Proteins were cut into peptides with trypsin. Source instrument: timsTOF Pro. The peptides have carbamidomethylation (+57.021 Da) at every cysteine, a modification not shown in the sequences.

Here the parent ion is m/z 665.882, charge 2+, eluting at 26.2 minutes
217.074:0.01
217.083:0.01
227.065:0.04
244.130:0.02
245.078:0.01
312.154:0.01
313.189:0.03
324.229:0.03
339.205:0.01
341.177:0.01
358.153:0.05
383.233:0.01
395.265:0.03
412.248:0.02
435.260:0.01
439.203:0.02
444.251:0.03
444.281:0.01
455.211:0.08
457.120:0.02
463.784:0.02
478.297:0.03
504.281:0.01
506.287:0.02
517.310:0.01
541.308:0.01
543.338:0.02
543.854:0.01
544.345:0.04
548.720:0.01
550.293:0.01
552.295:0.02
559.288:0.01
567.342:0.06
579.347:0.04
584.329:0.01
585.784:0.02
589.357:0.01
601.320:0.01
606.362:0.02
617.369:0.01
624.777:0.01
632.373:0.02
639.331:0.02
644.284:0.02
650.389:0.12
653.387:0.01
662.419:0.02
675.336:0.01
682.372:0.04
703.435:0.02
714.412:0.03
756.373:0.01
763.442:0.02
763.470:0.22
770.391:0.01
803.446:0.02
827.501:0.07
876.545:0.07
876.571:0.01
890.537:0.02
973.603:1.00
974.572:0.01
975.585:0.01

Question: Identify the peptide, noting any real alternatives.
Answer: {"EDIPLLATAFLK": "99%"}

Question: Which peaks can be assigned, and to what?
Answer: 478.297 = y_4; 579.347 = y_5; 650.389 = y_6; 763.470 = y_7; 876.545 = y_8; 973.603 = y_9; 543.854 = y_10++; 245.078 = b_2; 358.153 = b_3; 455.211 = b_4; 632.373 = y_6-H2O; 227.065 = b_2-H2O; 550.293 = b_5-H2O; 217.083 = a_2; 244.130 = internal-ATA; 324.229 = internal-IPL; 395.265 = internal-PLLA

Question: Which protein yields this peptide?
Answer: Two component, sigma54 specific, transcriptional regulator, Fis family (Amuc_0312, B2UMU8), residues 319 to 330.